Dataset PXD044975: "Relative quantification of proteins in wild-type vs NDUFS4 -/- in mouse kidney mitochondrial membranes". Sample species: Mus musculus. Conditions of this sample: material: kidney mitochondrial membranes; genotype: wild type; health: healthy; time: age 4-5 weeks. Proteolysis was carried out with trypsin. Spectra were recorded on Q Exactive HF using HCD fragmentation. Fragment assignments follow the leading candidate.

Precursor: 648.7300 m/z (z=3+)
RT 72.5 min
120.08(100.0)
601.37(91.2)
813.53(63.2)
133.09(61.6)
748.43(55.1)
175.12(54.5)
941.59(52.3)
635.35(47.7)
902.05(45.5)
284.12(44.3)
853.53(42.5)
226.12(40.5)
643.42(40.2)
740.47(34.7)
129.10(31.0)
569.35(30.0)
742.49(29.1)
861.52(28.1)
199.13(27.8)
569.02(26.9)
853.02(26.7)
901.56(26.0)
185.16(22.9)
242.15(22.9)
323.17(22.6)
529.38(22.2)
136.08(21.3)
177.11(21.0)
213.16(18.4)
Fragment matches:
| m/z | ion |
|---|---|
| 175.12 | y(1) |
| 529.38 | y(4) |
| 643.42 | y(5) |
| 742.49 | y(6) |
| 813.53 | y(7) |
| 941.59 | y(8) |
| 740.47 | y(13)²⁺ |
| 853.02 | y(15)²⁺ |
| 901.56 | y(16)²⁺ |
| 601.37 | y(16)³⁺ |
| 323.17 | internal PPQ |
| 635.35 | internal PPQLQA |
| 853.53 | y(15)²⁺ 13C |
Possible peptides: {"AAPPQLQALLQAVNKLLR": "99%"}
Elemental formula: C88H154N26O23; Monoisotopic mass: 1943.1680 Da; Error: +0.1 ppm; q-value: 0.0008; From protein: Peroxisomal membrane protein 4 (Pxmp4, Q9JJW0); Protein's organism: Mus musculus